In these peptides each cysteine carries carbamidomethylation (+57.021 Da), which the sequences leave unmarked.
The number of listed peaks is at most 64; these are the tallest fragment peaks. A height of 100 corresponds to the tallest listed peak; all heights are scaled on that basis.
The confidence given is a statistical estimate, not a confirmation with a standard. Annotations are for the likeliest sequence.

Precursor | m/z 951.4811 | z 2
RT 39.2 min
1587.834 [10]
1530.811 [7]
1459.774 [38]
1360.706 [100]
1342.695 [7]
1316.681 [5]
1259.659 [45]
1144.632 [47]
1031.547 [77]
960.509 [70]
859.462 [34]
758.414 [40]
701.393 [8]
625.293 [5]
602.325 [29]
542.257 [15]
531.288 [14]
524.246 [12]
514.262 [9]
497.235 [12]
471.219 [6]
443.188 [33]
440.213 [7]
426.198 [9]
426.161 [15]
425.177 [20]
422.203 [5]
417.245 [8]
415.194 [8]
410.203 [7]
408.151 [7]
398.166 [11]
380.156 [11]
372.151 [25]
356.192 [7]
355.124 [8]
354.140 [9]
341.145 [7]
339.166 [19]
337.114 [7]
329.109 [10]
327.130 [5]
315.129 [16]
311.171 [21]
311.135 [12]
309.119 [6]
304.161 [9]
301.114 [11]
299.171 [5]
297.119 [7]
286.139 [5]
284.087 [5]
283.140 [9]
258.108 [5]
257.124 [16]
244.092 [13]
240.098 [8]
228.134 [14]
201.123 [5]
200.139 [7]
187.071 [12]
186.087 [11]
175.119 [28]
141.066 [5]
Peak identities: 175.119: y1; 304.161: y2; 417.245: y3; 531.288: y4; 602.325: y5; 701.393: y6; 758.414: y7; 859.462: y8; 960.509: y9; 1031.547: y10; 1144.632: y11; 1259.659: y12; 1360.706: y13; 1459.774: y14; 1530.811: y15; 1587.834: y16; 187.071: b2; 315.129: b3; 372.151: b4; 443.188: b5; 542.257: b6; 514.262: y4-NH3; 1342.695: y13-H2O; 297.119: b3-H2O; 354.140: b4-H2O; 355.124: b4-NH3; 425.177: b5-H2O; 426.161: b5-NH3; 524.246: b6-H2O; 625.293: b7-H2O; 415.194: a5; 186.087: int QG; 200.139: int NL-CO; 201.123: int VT; 228.134: int NL; 244.092: int DQ; 257.124: int QGA; 299.171: int ANL; 301.114: int DQG; 356.192: int QGAV
Peptide: ADQGAVTDLATTGVANLER (prob. 0.99)
Modified residues: none | Bond coverage: 17 of 18 | From protein: Small-conductance mechanosensitive channel (mscS, B6EKX8) | Position in protein: 2-20 | Species: Aliivibrio salmonicida | Measured neutral mass: 1900.948 Da

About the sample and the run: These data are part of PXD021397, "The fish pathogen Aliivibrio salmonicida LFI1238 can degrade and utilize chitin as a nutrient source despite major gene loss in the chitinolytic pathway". Taxon: Aliivibrio salmonicida LFI1238. The sample: strain: LFI1238; medium: minimal medium with 1% beta-chitin as sole carbon source; time: mid-exponential phase. The proteins were cleaved with trypsin. Instrument: Q Exactive, HCD.